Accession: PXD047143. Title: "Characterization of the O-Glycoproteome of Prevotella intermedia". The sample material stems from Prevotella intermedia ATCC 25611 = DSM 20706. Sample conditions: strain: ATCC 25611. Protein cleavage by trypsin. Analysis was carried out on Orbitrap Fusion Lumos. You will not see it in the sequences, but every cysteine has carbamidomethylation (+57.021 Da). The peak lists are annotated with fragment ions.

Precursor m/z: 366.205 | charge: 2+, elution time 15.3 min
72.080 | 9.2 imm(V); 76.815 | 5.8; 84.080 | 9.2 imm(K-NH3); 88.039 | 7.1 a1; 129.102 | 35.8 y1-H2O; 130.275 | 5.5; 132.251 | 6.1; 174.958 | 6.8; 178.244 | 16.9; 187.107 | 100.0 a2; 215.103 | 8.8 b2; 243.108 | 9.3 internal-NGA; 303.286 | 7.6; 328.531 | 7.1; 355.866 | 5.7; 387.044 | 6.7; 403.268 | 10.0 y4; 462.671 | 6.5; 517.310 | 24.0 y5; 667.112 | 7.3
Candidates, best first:
- DVNGAKK, highly likely
Monoisotopic mass: 730.3974 Da | Share of listed intensity explained: 72% | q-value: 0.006 | Observed mass: 730.395 Da | Residues whose order the peaks leave open: D1-V2, G4-K7